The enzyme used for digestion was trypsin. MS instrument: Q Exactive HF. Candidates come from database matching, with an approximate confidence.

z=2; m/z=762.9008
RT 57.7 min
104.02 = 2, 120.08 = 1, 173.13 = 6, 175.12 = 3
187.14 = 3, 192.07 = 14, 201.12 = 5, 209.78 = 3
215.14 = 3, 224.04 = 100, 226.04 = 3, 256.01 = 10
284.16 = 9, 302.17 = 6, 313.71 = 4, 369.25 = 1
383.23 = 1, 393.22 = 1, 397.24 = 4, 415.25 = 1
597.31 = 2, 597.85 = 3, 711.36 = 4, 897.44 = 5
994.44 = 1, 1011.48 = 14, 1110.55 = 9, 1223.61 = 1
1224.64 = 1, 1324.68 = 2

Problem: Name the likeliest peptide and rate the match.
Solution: SLTLVNWNGFFAR
Certainty: 99%

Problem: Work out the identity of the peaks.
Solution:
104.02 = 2 none, 120.08 = 1 immonium F, 173.13 = 6 a2, 175.12 = 3 y1
187.14 = 3 none, 192.07 = 14 none, 201.12 = 5 b2, 209.78 = 3 none
215.14 = 3 none, 224.04 = 100 none, 226.04 = 3 none, 256.01 = 10 none
284.16 = 9 b3-H2O, 302.17 = 6 b3, 313.71 = 4 none, 369.25 = 1 none
383.23 = 1 none, 393.22 = 1 y3, 397.24 = 4 b4-H2O, 415.25 = 1 b4
597.31 = 2 y5, 597.85 = 3 none, 711.36 = 4 y6, 897.44 = 5 y7
994.44 = 1 y8-NH3, 1011.48 = 14 y8, 1110.55 = 9 y9, 1223.61 = 1 y10
1224.64 = 1 none, 1324.68 = 2 y11